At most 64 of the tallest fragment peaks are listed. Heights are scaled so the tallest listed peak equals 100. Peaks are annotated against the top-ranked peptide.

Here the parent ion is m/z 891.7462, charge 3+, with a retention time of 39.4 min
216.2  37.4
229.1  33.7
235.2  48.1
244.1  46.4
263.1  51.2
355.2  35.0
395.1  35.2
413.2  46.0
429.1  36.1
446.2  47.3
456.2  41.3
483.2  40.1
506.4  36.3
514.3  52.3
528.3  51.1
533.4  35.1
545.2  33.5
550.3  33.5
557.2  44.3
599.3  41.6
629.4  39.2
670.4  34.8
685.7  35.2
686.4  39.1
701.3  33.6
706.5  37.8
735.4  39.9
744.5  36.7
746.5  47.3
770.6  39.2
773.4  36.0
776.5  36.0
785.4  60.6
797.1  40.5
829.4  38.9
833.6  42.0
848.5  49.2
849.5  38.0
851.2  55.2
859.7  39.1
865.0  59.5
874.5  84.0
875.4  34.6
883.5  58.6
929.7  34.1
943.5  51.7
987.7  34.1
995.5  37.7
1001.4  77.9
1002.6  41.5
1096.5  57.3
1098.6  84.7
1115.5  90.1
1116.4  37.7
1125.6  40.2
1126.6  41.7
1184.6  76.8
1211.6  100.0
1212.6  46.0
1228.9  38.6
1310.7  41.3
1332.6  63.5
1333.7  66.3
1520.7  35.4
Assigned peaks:
395.1 y3
599.3 y5
670.4 y6
785.4 y7
1001.4 y9
1115.5 y10
557.2 b5
943.5 b9
1332.6 b12
1116.4 y10 M+1
1333.7 b12 M+1
Peptide candidates:
  GEKELEAADMEEILNSEDAGFFTK [very strong, 99%]
Mods: none | Error: +0.2 ppm | Explained intensity: 20% | Backbone bonds with an ion: 9 of 23 | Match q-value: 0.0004 | Neutral mass: 2672.217 Da

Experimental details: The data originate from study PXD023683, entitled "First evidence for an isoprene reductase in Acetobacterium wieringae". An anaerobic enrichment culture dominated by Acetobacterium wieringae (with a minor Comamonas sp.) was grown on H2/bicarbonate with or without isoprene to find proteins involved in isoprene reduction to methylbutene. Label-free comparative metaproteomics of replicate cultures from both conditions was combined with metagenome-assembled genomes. Digested with trypsin. The instrument was Orbitrap Fusion Lumos, and the fragmentation method was HCD. The fragment scans are low resolution (about ±0.5 m/z).